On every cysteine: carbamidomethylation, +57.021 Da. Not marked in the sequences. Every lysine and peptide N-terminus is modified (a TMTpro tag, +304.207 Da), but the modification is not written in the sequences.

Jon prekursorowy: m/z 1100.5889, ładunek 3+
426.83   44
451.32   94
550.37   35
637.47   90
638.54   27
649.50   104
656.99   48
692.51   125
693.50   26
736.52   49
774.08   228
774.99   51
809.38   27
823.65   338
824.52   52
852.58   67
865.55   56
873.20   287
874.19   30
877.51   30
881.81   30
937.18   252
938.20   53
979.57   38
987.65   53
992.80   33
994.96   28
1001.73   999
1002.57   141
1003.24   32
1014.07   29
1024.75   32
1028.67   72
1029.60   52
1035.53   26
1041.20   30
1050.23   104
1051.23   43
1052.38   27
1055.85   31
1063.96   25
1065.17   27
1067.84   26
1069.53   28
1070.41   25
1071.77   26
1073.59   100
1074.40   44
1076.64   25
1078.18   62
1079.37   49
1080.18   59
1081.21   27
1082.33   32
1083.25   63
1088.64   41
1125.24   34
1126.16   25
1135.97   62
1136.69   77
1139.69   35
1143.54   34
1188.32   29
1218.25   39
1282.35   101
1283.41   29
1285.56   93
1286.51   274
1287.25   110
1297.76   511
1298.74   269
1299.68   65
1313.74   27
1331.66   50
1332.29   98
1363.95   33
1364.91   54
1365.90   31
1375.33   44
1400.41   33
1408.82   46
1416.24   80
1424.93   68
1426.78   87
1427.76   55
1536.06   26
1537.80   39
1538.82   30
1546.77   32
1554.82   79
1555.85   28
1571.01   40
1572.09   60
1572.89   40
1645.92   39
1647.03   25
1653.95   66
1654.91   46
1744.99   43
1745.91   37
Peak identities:
y1 +K 451.32
y2 +V 550.37
y3 +S 637.47
y4 +V 736.52
y5 +E 865.55
y6 +Y 1028.67
y9 +PGD 1297.76
y9++ 649.50
y10 +E 1426.78
y11 +Q 1554.82
y12 +V 1653.95
b2 +KD 852.58
b8++ 692.51
b9 +Y 1546.77
b9++ 774.08
b10 +V 1645.92
b10++ 823.65
b11 +V 1744.99
b11++ 873.20
b12++ +Q 937.18
b13++ +E 1001.73
b14++ +P 1050.23
b18++ 1282.35
b19++ +V 1331.66
b20++ +S 1375.33
b21++ +V 1424.93
b4-NH3 979.57
b5-NH3 1139.69
y3 iso1 638.54
y6 iso1 1029.60
y9 iso1 1298.74
y10 iso1 1427.76
y11 iso1 1555.85
b10 iso1 1647.03
y12 iso1 1654.91
b11 iso1 1745.91
First choice: KDGSCGVAYVVQEPGDYEVSVK as its M+1 isotope
Match probability: 0.90
Modified residues: only the fixed ones; Molecular formula: C127[13C]21H235N29[15N]6O46S; Protein: Filamin-A (FLNA, P21333); Location: 2289-2310; Organism: Homo sapiens; Neutral mass: 3298.745 Da (M+1 peak); Order taken from the database: K1-D2, G3-A8, G15-D16

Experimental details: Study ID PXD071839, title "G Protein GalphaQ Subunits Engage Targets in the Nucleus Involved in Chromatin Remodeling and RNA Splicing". The biological source of the sample is Homo sapiens. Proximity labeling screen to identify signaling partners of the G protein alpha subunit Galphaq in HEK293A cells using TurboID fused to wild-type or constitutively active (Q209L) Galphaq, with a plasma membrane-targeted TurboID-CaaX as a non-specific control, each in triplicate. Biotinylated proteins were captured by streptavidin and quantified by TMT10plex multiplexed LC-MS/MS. Sample conditions: strain: HEK293A; material: cells; extract: streptavidin pulldown of biotinylated proteins; multiplexed conditions: Galphaq(Q209L)-TurboID, Galphaq(wild type)-TurboID, TurboID-CaaX control. Digestion of the proteins employed trypsin. Mass spectrometer: Orbitrap Fusion. Fragmentation method: CID. Fragment m/z values are accurate only to about 0.5.